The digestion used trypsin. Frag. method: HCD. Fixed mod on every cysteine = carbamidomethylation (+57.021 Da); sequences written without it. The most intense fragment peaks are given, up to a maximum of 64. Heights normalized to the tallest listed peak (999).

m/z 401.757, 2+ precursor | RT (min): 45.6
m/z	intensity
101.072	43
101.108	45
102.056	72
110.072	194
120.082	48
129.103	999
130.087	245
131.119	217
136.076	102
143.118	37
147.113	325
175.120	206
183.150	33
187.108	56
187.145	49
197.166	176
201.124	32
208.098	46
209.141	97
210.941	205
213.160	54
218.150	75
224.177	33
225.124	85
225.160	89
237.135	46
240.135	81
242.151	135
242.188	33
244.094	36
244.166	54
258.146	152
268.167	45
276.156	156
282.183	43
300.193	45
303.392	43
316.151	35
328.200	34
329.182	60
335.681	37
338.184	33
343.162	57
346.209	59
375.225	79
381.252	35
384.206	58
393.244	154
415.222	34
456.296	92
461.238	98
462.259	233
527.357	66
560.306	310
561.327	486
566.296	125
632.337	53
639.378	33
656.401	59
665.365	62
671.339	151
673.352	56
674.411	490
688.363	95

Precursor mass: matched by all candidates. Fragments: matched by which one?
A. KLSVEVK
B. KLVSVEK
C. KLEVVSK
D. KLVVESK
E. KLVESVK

Option B, KLVSVEK.

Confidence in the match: 0.99
Identified fragments: a1 101.108; imm. E 102.056; y1-H2O 129.103; y1-NH3 130.087; y1 147.113; b2-H2O 224.177; b2-NH3 225.160; b2 242.188; y2-H2O 258.146; y2 276.156; int LVS-H2O 282.183; int LVS 300.193; int SVE 316.151; y3 375.225; p-NH3++ 393.244; int VSVE 415.222; y4 462.259; b5 527.357; y5 561.327; b6-NH3 639.378; b6 656.401; y6 674.411